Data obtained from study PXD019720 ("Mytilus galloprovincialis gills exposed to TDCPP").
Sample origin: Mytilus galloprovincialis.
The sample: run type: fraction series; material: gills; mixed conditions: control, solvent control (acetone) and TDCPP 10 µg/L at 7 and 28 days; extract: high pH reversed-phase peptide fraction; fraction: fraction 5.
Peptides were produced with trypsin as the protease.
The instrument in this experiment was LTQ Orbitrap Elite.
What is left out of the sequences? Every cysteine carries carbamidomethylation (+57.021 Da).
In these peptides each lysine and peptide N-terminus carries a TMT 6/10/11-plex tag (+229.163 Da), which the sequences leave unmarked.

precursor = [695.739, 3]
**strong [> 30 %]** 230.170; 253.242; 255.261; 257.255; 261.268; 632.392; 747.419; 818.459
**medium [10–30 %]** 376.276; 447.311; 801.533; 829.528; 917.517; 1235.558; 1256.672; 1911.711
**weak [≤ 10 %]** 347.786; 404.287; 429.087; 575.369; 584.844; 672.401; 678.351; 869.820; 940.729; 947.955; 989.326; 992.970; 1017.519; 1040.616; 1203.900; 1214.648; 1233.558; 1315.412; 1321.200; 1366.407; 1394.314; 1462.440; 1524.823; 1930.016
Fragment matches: 376.276 (y1 +K); 447.311 (y2 +A); 575.369 (y3 +Q); 632.392 (y4 +G); 747.419 (y5 +N[Deamidated]); 818.459 (y6 +A); 917.517 (y7 +V); 1256.672 (y10 +PNQ); 829.528 (b4); 1040.616 (b6 +PN); 584.844 (b7²⁺ +Q); 801.533 (a4); 230.170 (cleaved tag)
Leading candidate: GKGQPNQVAN[Deamidated]GQAK [99%]
Mods: deamidation on N10 | Molecular formula: C81[13C]12H156N23[15N]3O27 | Share of listed intensity explained: 40% | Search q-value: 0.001 | Source protein: YTH domain-containing family protein (MGAL_10B069237, A0A8B6H3F8) | Organism: Mytilus galloprovincialis | Observed mass: 2084.195 Da